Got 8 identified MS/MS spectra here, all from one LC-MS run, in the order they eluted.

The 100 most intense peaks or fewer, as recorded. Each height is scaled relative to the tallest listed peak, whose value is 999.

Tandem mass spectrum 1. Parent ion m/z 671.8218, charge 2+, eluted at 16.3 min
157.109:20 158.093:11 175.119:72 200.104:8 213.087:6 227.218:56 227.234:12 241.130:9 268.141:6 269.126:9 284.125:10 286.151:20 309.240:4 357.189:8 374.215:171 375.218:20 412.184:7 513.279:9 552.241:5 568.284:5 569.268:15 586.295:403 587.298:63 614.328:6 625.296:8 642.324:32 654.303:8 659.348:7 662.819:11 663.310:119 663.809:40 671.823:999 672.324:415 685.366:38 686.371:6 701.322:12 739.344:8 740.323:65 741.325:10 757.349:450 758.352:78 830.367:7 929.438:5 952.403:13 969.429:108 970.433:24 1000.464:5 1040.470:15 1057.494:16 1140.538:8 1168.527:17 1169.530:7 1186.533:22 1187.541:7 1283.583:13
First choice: REGAVEDPDAQR
Assignment confidence: 99%
Elemental formula: C53H87N19O22 | From protein: Eukaryotic translation initiation factor 4 gamma 3 isoform X1 (eif4g3b, A0AC58IL91) | Location: 887-898 | Neutral mass: 1341.629 Da
Identified fragments:
157.109: y1-18
158.093: y1-17
175.119: y1
200.104: internal-AQ
213.087: internal-DP
268.141: b2-18
269.126: b2-17
284.125: internal-PDA
286.151: b2
357.189: y3-17
374.215: y3
375.218: y3 13C
412.184: internal-PDAQ
513.279: b5
568.284: y5-18
569.268: y5-17
586.295: y5
587.298: y5 13C
614.328: a6
625.296: b6-17
642.324: b6
662.819: p-18(2+)
663.310: p-17(2+)
663.809: p-17(2+) 13C
671.823: p(2+)
672.324: p(2+) 13C
701.322: y6
739.344: b7-18
740.323: b7-17
741.325: b7-17 13C
757.349: b7
758.352: b7 13C
830.367: y7
929.438: y8
952.403: b9-17
969.429: b9
970.433: b9 13C
1000.464: y9
1040.470: b10
1057.494: y10
1140.538: a11
1168.527: b11
1169.530: b11 13C
1186.533: y11
1187.541: y11 13C

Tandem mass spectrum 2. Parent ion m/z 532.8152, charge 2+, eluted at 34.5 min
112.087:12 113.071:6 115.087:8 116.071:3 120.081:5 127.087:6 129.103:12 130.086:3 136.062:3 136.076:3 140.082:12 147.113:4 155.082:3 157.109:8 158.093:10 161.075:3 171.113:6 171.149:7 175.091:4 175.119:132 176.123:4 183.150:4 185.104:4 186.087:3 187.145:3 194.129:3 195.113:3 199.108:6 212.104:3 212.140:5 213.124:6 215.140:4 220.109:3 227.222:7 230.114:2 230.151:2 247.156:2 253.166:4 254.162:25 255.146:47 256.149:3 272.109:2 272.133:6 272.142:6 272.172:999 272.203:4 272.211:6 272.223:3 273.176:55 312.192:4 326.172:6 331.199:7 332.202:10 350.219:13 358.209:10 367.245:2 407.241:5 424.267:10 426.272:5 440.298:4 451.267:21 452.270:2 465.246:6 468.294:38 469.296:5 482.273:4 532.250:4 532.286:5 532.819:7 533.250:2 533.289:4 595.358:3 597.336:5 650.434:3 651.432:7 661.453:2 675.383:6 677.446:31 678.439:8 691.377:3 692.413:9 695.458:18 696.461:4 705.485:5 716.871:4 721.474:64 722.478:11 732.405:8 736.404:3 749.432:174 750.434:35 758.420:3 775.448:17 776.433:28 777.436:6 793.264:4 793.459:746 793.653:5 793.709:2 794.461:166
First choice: TPLRPLDPR
Assignment confidence: 90%
Elemental formula: C47H81N15O13 | From protein: Eukaryotic translation initiation factor 4 gamma 1a isoform X1 (eif4g1a, A0A8M3B020) | Location: 681-689 | Neutral mass: 1063.616 Da
Identified fragments:
112.087: Imm-R-17
157.109: y1-18
158.093: y1-17
171.113: a2
175.119: y1
176.123: y1 13C
199.108: b2
254.162: y2-18
255.146: y2-17
256.149: y2-17 13C
272.172: y2
312.192: b3
326.172: internal-PLD
331.199: b6-17(2+)
367.245: internal-PLR
440.298: a4
451.267: b4-17
452.270: b4-17 13C
468.294: b4
469.296: b4 13C
482.273: y4-18
597.336: y5
650.434: a6
678.439: b6
692.413: internal-PLRPLD
736.404: y6-17
775.448: b7-18
776.433: b7-17
777.436: b7-17 13C
793.459: b7
794.461: b7 13C

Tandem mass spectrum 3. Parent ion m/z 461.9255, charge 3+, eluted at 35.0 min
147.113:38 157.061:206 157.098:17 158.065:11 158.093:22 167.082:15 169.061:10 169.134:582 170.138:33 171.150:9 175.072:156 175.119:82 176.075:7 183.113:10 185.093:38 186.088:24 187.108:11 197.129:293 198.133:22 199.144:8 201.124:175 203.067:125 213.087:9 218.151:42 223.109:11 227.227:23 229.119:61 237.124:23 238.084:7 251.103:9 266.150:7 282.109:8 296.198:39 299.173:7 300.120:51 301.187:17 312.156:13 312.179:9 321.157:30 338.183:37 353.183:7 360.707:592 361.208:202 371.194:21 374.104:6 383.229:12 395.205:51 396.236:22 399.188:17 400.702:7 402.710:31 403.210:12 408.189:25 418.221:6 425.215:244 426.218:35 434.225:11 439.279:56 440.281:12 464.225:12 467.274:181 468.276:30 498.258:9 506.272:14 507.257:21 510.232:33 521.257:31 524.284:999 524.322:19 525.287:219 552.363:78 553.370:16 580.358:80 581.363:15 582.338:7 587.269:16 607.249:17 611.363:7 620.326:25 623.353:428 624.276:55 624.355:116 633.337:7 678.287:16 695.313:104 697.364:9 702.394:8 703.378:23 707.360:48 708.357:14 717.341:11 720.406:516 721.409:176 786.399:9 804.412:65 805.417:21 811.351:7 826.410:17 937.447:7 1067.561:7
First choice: RAPAALPSVSTDAK
Assignment confidence: 90%
Elemental formula: C59H102N18O20 | From protein: DNA mismatch repair protein (msh6, Q803S7) | Location: 323-336 | Neutral mass: 1382.755 Da
Identified fragments:
147.113: y1
201.124: y2-17
218.151: y2
396.236: b4
402.710: y8(2+)
403.210: y8(2+) 13C
434.225: y4
439.279: a5
440.281: a5 13C
467.274: b5
468.276: b5 13C
521.257: y5
552.363: a6
553.370: a6 13C
580.358: b6
581.363: b6 13C
620.326: y6
707.360: y7
708.357: y7 13C
786.399: y8-18
804.412: y8
805.417: y8 13C
Looks chimeric with: SDPVVSYR/2 at m/z 461.74, with y1 175.119, b2 203.067, b3 300.120, y2 338.183, b4 399.188, y3 425.215, b5 498.258, y4 524.284, y5 623.353, y6 720.406

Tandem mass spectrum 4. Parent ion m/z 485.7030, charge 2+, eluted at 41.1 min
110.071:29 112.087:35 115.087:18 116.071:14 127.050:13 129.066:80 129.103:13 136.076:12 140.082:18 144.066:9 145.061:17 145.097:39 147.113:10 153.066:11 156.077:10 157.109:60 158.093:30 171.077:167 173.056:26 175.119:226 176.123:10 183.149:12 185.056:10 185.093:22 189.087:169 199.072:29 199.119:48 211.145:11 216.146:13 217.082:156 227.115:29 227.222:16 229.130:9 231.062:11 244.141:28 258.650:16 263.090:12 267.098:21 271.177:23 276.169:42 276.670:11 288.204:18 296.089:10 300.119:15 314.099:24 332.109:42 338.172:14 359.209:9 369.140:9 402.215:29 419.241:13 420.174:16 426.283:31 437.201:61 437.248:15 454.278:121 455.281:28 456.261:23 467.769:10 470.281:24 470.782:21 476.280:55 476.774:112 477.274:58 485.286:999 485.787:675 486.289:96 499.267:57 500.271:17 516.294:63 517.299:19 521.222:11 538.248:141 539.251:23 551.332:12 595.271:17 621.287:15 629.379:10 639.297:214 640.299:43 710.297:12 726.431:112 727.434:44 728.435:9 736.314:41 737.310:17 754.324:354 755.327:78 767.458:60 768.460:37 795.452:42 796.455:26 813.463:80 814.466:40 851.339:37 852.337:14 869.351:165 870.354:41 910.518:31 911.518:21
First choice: TDDTTC[+45.9877]LR
Assignment confidence: 90%
From protein: Uncharacterized protein LOC571939 precursor (LRBL, A7MBZ3) | Location: 149-156 | Neutral mass: 969.391 Da
Identified fragments:
112.087: Imm-R-17
157.109: y1-18
158.093: y1-17
175.119: y1
176.123: y1 13C
189.087: a2
199.072: b2-18
217.082: b2
231.062: internal-DD
263.090: internal-C[+45.9877]L
271.177: y2-17
288.204: y2
314.099: b3-18
332.109: b3
420.174: y3-17
437.201: y3
521.222: y4-17
538.248: y4
539.251: y4 13C
621.287: y5-18
639.297: y5
640.299: y5 13C
736.314: y6-18
754.324: y6
755.327: y6 13C
851.339: y7-18
852.337: y7-18 13C
869.351: y7
870.354: y7 13C
Looks chimeric with: RSPLPPFR/2 at m/z 485.29, with b2 244.141, y3 419.241, b4 454.278, y4 516.294, b5 551.332, y5 629.379, y6 726.431, b7 795.452, y7 813.463

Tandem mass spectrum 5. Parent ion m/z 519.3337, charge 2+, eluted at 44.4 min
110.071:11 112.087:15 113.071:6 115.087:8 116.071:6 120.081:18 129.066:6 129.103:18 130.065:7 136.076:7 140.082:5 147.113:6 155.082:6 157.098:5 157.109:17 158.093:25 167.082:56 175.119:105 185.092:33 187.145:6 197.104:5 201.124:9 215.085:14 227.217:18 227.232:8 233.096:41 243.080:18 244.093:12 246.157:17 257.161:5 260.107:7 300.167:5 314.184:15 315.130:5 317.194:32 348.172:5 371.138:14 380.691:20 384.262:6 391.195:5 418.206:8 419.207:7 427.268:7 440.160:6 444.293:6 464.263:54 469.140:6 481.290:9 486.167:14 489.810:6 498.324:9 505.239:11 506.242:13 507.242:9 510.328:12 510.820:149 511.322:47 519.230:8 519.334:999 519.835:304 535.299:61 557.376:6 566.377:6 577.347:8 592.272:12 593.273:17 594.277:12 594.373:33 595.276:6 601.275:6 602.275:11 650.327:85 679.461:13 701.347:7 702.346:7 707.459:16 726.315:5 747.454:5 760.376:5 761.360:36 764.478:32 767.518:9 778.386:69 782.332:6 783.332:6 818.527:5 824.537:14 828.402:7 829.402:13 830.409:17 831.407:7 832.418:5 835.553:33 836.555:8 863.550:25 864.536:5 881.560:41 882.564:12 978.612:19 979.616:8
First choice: RGGPLLIGVR
Assignment confidence: 99%
Elemental formula: C46H84N16O11 | From protein: Glutamine--fructose-6-phosphate aminotransferase [isomerizing] 1 isoform X1 (gfpt1, A0AC58G7W6) | Location: 203-212 | Neutral mass: 1036.653 Da
Identified fragments:
112.087: Imm-R-17
157.109: y1-18
158.093: y1-17
175.119: y1
197.104: b2-17
257.161: y2-17
314.184: y3-17
384.262: y7(2+)
427.268: y4-17
444.293: y4
464.263: b5-17
481.290: b5
510.328: p-18(2+)
510.820: p-17(2+)
511.322: p-17(2+) 13C
519.334: p(2+)
519.835: p(2+) 13C
557.376: y5
566.377: a6
577.347: b6-17
594.373: b6
679.461: a7
707.459: b7
747.454: b8-17
764.478: b8
767.518: y7
824.537: y8
835.553: a9
836.555: a9 13C
863.550: b9
864.536: y9-17
881.560: y9
882.564: y9 13C

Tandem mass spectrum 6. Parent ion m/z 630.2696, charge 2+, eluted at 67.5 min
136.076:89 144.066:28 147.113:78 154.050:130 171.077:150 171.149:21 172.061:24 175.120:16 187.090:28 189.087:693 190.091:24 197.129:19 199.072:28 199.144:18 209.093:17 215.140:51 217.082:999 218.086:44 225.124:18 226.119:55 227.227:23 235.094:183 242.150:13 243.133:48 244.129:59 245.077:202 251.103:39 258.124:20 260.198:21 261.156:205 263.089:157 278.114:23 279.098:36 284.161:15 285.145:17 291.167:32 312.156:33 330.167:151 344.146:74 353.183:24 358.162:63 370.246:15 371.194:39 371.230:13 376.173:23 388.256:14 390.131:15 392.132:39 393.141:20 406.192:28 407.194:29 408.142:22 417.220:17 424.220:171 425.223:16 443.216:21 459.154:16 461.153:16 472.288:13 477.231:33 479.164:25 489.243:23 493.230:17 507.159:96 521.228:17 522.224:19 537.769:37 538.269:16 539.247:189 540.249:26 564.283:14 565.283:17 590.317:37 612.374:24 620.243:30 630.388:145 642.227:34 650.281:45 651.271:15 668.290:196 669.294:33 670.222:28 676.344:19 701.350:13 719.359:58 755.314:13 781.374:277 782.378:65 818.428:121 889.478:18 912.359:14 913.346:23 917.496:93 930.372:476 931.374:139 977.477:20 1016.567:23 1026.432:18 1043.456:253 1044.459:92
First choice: SELC[+45.9877]LEDYNK
Assignment confidence: 90%
From protein: Myosin-9a isoform X1 (myh9a, A0A8M2BD16) | Location: 295-304 | Neutral mass: 1258.525 Da
Identified fragments:
136.076: Imm-Y
147.113: y1
189.087: a2
190.091: a2 13C
199.072: b2-18
215.140: internal-EL-28
217.082: b2
218.086: b2 13C
225.124: internal-EL-18
235.094: internal-LC[+45.9877]-28
243.133: internal-EL
244.129: y2-17
245.077: internal-ED
251.103: internal-DY-28
261.156: y2
263.089: internal-LC[+45.9877]
278.114: internal-YN
279.098: internal-DY
312.156: b3-18
330.167: b3
358.162: internal-LED
376.173: internal-LC[+45.9877]L
390.131: internal-EDY-18
392.132: internal-ELC[+45.9877]
393.141: internal-DYN
407.194: y3-17
408.142: internal-EDY
424.220: y3
425.223: y3 13C
461.153: b4-18
479.164: b4
507.159: internal-C[+45.9877]LED
521.228: internal-LEDY
539.247: y4
540.249: y4 13C
650.281: y5-18
668.290: y5
669.294: y5 13C
781.374: y6
782.378: y6 13C
912.359: y7-18
913.346: y7-17
930.372: y7
931.374: y7 13C
1026.432: y8-17
1043.456: y8
1044.459: y8 13C

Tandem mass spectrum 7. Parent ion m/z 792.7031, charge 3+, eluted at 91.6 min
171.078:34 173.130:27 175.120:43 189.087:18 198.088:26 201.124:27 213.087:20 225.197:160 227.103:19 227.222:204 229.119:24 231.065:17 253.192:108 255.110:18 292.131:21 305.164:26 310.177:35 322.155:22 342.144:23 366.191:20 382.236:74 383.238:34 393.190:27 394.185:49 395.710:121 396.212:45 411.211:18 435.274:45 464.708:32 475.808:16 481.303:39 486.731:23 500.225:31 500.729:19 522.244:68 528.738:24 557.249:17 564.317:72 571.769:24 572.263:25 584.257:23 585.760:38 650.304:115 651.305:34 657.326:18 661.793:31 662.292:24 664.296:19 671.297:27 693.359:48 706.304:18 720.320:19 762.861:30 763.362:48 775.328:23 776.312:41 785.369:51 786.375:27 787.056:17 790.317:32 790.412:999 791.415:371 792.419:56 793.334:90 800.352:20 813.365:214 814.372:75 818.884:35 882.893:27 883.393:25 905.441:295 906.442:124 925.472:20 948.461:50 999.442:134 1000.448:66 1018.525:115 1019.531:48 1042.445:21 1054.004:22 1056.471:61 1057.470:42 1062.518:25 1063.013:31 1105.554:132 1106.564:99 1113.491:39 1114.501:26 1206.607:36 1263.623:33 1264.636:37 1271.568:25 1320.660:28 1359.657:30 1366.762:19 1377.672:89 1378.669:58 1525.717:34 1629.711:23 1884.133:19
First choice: AGAGHQQYWGGGTSIDPEELFR
Assignment confidence: 99%
Elemental formula: C105H150N30O34 | From protein: DnaJ homolog subfamily A member 3, mitochondrial (dnaja3a, Q7ZUW0) | Location: 165-186 | Neutral mass: 2375.087 Da
Identified fragments:
171.078: internal-TS-18
173.130: internal-SI-28
175.120: y1
189.087: internal-TS
201.124: internal-SI
213.087: internal-DP
227.103: internal-PE
229.119: internal-ID
292.131: internal-QY
305.164: y2-17
366.191: a5
394.185: b5
395.710: y6(2+)
396.212: y6(2+) 13C
435.274: y3
500.225: b9(2+)
500.729: b9(2+) 13C
522.244: b6
528.738: b10(2+)
557.249: b11(2+)
564.317: y4
585.760: b12(2+)
650.304: b7
651.305: b7 13C
693.359: y5
785.369: a8
786.375: a8 13C
790.412: y6
791.415: y6 13C
792.419: y6 13C2
813.365: b8
814.372: b8 13C
905.441: y7
906.442: y7 13C
999.442: b9
1000.448: b9 13C
1018.525: y8
1019.531: y8 13C
1056.471: b10
1057.470: b10 13C
1105.554: y9
1106.564: y9 13C
1113.491: b11
1114.501: b11 13C
1206.607: y10
1263.623: y11
1264.636: y11 13C
1271.568: b13
1320.660: y12
1359.657: y13-18
1377.672: y13
1378.669: y13 13C

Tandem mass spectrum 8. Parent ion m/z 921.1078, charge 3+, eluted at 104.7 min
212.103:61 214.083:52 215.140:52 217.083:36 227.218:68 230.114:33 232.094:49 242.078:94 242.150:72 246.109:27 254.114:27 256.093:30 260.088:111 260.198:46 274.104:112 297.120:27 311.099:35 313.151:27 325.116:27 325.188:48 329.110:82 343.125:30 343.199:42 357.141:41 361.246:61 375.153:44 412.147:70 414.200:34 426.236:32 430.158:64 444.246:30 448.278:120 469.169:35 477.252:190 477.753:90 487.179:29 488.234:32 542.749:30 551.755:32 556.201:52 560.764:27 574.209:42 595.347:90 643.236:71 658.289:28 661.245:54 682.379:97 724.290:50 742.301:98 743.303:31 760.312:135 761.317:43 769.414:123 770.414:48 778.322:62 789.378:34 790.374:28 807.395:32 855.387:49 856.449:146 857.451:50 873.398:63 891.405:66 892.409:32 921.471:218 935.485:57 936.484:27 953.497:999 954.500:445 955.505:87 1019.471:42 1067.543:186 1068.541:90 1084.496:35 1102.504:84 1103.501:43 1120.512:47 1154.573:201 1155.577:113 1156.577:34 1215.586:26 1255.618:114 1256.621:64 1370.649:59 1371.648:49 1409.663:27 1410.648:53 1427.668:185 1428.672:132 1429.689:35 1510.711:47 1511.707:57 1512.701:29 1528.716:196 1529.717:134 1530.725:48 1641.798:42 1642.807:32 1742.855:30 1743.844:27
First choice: DGSSTGSSVLQTLTGDTSNPSSSFSTLK
Assignment confidence: 99%
Elemental formula: C113H185N31O49 | From protein: Uncharacterized protein si:dkey-172k15.19 (si:dkey-172k15.19, A0ACD6B7Q0) | Location: 598-625 | Neutral mass: 2760.302 Da
Identified fragments:
212.103: internal-NP
215.140: internal-TL
217.083: internal-DT
230.114: internal-QT
232.094: a3
242.078: b3-18
242.150: internal-LQ
246.109: internal-STG
256.093: internal-TGD-18
260.088: b3
260.198: y2
274.104: internal-TGD
325.188: internal-LQT-18
329.110: b4-18
343.199: internal-LQT
361.246: y3
375.153: internal-TGDT
430.158: b5-18
444.246: internal-QTLT
448.278: y4
477.252: y9(2+)
477.753: y9(2+) 13C
487.179: b6-18
574.209: b7-18
595.347: y5
661.245: b8-18
682.379: y6
760.312: b9-18
761.317: b9-18 13C
769.414: y7
770.414: y7 13C
778.322: b9
856.449: y8
857.451: y8 13C
873.398: b10-18
891.405: b10
892.409: b10 13C
935.485: y9-18
936.484: y9-18 13C
953.497: y9
954.500: y9 13C
955.505: y9 13C2
1019.471: b11
1067.543: y10
1068.541: y10 13C
1102.504: b12-18
1103.501: b12-18 13C
1120.512: b12
1154.573: y11
1155.577: y11 13C
1156.577: y11 13C2
1215.586: b13-18
1255.618: y12
1256.621: y12 13C
1370.649: y13
1371.648: y13 13C
1409.663: y14-18
1410.648: y14-17
1427.668: y14
1428.672: y14 13C
1510.711: y15-18
1511.707: y15-18 13C
1512.701: y15-18 13C2
1528.716: y15
1529.717: y15 13C
1530.725: y15 13C2
1641.798: y16
1642.807: y16 13C
1742.855: y17
1743.844: y17 13C

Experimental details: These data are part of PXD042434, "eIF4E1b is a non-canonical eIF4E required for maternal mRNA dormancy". The sample was sourced from Danio rerio. Digest: trypsin. The technique used to fragment the peptides was HCD.